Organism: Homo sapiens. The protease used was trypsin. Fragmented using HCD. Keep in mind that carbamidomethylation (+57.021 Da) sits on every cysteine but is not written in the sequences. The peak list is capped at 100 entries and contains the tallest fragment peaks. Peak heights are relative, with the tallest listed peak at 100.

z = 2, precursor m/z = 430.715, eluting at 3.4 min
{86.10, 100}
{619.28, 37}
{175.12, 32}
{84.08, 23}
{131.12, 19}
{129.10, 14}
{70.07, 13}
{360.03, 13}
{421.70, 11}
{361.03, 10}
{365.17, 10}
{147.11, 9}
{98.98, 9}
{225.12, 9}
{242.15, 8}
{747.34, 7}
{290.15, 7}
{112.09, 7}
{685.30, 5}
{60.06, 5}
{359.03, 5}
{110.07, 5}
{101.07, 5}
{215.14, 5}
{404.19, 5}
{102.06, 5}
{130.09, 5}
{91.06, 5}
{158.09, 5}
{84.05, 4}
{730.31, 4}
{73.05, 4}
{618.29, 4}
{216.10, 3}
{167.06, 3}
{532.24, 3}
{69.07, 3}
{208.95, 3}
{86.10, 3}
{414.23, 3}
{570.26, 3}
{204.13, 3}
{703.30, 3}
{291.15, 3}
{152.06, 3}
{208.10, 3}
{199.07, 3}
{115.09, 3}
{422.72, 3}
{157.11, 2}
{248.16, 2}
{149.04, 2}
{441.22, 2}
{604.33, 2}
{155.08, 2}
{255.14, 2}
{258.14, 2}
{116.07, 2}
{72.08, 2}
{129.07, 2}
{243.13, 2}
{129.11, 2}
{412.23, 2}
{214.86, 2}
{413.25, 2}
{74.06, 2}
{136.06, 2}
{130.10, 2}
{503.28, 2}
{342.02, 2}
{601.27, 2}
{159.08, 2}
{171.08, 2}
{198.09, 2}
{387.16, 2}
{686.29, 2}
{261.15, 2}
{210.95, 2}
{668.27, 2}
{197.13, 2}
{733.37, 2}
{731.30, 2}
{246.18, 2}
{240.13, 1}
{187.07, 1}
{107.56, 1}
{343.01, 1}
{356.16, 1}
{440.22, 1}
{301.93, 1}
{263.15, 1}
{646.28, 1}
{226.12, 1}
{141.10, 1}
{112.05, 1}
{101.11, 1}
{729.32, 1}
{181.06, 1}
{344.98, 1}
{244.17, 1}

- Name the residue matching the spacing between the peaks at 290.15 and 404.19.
  The gap is 114.04, which matches asparagine (N), residue mass 114.04.

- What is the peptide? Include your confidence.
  {"IQSQNDR": "99%"}

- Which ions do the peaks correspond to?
  175.12 [y1]; 290.15 [y2]; 404.19 [y3]; 619.28 [y5]; 747.34 [y6]; 242.15 [b2]; 157.11 [y1-H2O]; 158.09 [y1-NH3]; 387.16 [y3-NH3]; 601.27 [y5-H2O]; 730.31 [y6-NH3]; 365.17 [y6-H2O^2+]; 225.12 [b2-NH3]; 198.09 [QS-H2O internal]; 216.10 [QS internal]; 84.05 [immonium Q-NH3]; 86.10 [immonium L/I]; 101.07 [immonium Q]; 112.09 [immonium R-NH3]; 129.11 [immonium R]